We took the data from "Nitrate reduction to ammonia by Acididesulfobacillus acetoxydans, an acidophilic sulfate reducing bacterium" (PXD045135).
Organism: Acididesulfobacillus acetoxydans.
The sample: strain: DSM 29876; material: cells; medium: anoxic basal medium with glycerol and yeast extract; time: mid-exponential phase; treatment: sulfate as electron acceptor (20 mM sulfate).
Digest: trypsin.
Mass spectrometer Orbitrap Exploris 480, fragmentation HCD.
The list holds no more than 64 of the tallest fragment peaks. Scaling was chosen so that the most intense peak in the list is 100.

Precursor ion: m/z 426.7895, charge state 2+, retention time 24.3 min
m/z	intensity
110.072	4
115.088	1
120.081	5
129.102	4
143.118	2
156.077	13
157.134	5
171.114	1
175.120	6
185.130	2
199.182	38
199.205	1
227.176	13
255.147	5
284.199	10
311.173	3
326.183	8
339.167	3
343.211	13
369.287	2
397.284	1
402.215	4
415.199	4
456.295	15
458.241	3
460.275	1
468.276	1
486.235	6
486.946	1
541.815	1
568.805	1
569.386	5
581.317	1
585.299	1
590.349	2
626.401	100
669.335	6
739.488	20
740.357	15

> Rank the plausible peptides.
ILGIIPAR (prob. 0.99)

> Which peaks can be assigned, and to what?
int. LG-CO 143.118, int. LG 171.114, y1 175.120, a2 199.182, b2 227.176, b3 284.199, y3-NH3 326.183, y3 343.211, a4 369.287, b4 397.284, y4 456.295, y6 626.401, y7 739.488

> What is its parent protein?
Cytidylyltransferase (DEACI_2066, A0A8S0WI83), residues 6 to 13.

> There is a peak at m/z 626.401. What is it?
It is y6 at m/z 626.401: the last 6 residues (GIIPAR), charge 1+.

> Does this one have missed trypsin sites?
No missed sites.

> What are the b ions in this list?
b2, b3 and b4.